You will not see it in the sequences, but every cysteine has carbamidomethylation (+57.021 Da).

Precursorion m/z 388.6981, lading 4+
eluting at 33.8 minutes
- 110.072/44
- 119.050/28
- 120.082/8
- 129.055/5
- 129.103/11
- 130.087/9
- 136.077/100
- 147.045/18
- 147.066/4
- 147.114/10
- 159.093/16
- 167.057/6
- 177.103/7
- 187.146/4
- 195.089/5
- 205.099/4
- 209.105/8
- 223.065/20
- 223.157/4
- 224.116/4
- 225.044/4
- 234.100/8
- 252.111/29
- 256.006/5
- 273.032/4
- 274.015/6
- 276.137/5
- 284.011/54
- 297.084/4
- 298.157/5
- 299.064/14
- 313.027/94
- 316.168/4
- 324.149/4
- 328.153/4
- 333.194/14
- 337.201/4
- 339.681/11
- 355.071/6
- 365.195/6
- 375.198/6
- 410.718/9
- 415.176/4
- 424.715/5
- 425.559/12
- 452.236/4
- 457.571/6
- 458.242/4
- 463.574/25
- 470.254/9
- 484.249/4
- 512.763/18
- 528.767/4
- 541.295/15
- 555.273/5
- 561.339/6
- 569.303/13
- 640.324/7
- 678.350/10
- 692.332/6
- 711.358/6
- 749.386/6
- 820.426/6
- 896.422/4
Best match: YGGHIGFAAHAHWK, 99%
PTMs: none
Chemical formula: C74H98N22O16
Theoretical neutral mass: 1550.7531 Da
Error: +6.5 ppm
Bonds covered: 12 of 13
Neutral mass: 1550.763 Da
Residues whose order the peaks leave open: none
Matched peaks: 110.072 [H immonium], 120.082 [F immonium], 129.103 [y1-18], 130.087 [y1-17], 136.077 [Y immonium], 147.114 [y1], 159.093 [W immonium], 177.103 [internal GF-28], 195.089 [internal GH], 205.099 [internal GF], 209.105 [internal AH], 252.111 [internal GGH], 276.137 [internal GFA], 316.168 [y2-17], 324.149 [internal HW], 333.194 [y2], 339.681 [y5^2], 365.195 [internal GGHI], 375.198 [y6^2], 410.718 [y7^2], 415.176 [b4], 425.559 [y11^3], 463.574 [y13^3], 470.254 [y3], 484.249 [y8^2], 512.763 [y9^2], 541.295 [y4], 569.303 [y10^2], 678.350 [y5], 749.386 [y6], 820.426 [y7]

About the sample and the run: Source species: Homo sapiens. Proteins were subjected to digestion with trypsin. These are HCD spectra.